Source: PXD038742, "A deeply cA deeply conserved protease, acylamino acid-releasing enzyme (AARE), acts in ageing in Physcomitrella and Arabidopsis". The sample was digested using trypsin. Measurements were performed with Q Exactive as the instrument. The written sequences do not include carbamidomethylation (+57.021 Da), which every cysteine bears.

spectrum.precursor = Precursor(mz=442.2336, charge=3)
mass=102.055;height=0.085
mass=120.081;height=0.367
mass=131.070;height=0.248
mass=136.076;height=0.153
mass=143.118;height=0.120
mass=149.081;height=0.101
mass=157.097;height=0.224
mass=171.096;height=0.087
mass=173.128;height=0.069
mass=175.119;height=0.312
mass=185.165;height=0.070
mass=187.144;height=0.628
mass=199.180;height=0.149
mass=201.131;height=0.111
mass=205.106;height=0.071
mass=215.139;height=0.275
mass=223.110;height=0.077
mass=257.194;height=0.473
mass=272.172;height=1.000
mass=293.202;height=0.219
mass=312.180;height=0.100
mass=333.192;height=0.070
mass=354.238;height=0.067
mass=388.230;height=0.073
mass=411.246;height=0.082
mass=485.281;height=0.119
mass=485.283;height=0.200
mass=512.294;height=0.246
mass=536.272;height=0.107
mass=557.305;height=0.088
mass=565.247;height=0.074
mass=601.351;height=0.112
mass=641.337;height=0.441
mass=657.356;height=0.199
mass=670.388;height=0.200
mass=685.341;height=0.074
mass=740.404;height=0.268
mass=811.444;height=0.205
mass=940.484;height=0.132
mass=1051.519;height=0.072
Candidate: VGVEEAVETVHR, probability 99%
Elemental formula: C56H93N17O20 | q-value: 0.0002 | Protein: Small ribosomal subunit protein uS10 domain-containing protein (LOC112278743, A0A7I4BZS9) | Position in protein: 87-98 | Measured neutral mass: 1323.679 Da | Residues whose order the peaks leave open: V1-G2, V3-E4
Ion assignments: 102.055 = Imm-E | 157.097 = b2 | 175.119 = y1 | 312.180 = y2 | 411.246 = y3 | 512.294 = y4 | 641.337 = y5 | 740.404 = y6 | 811.444 = y7 | 940.484 = y8 | 1051.519 = y9-H2O